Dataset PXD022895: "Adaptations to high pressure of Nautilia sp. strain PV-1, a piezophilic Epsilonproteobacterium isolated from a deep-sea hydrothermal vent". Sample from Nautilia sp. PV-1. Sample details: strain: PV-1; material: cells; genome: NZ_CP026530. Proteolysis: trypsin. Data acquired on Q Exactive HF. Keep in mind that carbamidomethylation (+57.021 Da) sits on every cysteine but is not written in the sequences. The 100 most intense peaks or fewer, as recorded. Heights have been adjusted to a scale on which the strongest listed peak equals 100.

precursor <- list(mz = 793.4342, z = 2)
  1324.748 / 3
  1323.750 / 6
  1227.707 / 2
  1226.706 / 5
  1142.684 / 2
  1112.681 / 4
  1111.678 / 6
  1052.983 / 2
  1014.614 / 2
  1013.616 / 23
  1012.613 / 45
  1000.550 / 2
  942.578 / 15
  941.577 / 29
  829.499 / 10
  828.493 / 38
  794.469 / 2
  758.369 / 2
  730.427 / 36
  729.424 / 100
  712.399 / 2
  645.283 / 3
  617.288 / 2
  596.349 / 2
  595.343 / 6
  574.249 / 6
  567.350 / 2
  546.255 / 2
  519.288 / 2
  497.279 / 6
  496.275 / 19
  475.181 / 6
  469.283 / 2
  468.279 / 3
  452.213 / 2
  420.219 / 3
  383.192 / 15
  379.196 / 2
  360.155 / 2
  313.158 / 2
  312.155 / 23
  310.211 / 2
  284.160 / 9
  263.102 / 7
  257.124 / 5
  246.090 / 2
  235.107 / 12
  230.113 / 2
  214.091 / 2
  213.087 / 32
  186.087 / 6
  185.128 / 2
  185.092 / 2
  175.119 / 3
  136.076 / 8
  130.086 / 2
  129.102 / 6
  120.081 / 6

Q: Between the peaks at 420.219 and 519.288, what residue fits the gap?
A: A residue mass of 99.068, that of valine (V), matches the observed gap of 99.069.

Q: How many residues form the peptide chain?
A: A total of 15 residues.

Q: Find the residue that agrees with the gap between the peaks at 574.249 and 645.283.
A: The gap equals 71.034 and corresponds to alanine (A), which has a residue mass of 71.037.

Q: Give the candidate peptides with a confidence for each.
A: DFPDVALVPIVSTGR (almost certain)

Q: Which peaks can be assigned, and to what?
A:
ion	m/z
y7	729.42
y10	1012.61
y8	828.49
y7 13C	730.43
int PD	213.09
y9	941.58
int PDV	312.16
y10 13C	1013.62
int PDVAL	496.28
y9 13C	942.58
int PDVA	383.19
a2	235.11
y8 13C	829.50
b2	263.10
int PDVALV	595.34
int PDVAL 13C	497.28
immonium F	120.08
y13	1323.75
b4	475.18
b5	574.25
y11	1111.68
y12	1226.71
y11 13C	1112.68
b6	645.28
y1	175.12
y13 13C	1324.75
y4	420.22
int AL	185.13
y10 13C2	1014.61
a6	617.29
y7-NH3	712.40
b7	758.37
int PDV 13C	313.16
y12 13C	1227.71
int PD-CO	185.09
int PDVALV 13C	596.35
a5	546.26
int LVP	310.21
y5	519.29
int PD 13C	214.09
b3	360.16

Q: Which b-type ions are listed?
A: b2, b3, b4, b5, b6 and b7.

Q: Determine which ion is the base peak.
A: m/z 729.424 is due to y7, that is, the last 7 residues (PIVSTGR), charge 1+.

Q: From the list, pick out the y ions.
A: y1, y4, y5, y7, y8, y9, y10, y11, y12 and y13.